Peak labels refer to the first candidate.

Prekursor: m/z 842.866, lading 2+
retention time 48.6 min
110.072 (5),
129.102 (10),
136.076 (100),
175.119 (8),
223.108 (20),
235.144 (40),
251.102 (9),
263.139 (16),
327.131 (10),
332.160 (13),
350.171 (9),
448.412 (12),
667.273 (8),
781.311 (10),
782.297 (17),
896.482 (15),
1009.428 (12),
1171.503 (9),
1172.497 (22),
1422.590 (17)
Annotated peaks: 175.119 [y1+ +R] | 781.311 [y6+] | 1009.428 [y8+ +N[+0.9840]L] | 1172.497 [y9+ +Y] | 1422.590 [y11+ +SY] | 263.139 [b2+ +VY] | 350.171 [b3+ +S] | 332.160 [b3-H2O+] | 235.144 [a2+] | 223.108 [int YS-CO] | 251.102 [int YS] | 136.076 [imm. Y]
Best match: VYSYYN[+0.9840]LDETC[+57.0215]TR
P(correct): 80%
Neutral mass: 1683.717 Da

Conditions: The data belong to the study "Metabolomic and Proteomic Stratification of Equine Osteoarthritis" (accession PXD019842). Material from Equus caballus was analysed. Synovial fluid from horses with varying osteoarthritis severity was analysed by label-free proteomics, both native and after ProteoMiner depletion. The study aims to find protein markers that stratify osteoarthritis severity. Sample conditions: material: synovial fluid; extract: ProteoMiner depleted. The protease here was trypsin. Tandem mass spectra were obtained on Q Exactive.